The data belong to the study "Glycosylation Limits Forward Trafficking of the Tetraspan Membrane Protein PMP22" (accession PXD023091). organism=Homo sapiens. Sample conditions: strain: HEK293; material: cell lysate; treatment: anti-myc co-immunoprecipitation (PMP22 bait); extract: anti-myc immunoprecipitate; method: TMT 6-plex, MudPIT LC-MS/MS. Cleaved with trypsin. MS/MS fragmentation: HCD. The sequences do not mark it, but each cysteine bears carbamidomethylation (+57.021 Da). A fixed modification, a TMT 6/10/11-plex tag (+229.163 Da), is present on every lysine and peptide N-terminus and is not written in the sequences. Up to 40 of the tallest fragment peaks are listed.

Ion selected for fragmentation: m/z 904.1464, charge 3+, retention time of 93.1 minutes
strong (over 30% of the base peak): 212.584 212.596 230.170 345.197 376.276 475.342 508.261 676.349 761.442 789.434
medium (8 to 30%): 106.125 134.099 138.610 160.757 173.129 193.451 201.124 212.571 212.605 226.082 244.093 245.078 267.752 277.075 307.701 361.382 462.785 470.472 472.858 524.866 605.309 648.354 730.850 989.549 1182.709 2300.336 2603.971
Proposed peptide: DYPALLSLDENELEEQFVK
Probability correct: 90%
Chemical formula: C117[13C]8H194N24[15N]2O40
Precursor error: +0.7 ppm
Bonds covered: 8 of 18
Protein: Mitochondrial translation release factor in rescue (MTRFR, Q9H3J6)
Protein's organism: Homo sapiens
Neutral mass: 2709.417 Da
Ion assignments:
173.129  internal-LS-CO
201.124  internal-LS
226.082  internal-EN-H2O
230.170  whole tag
244.093  internal-EN
245.078  internal-DE
345.197  b1
376.276  y1
475.342  y2
508.261  b2
605.309  b3
648.354  a4
676.349  b4
761.442  a5
789.434  b5
989.549  b7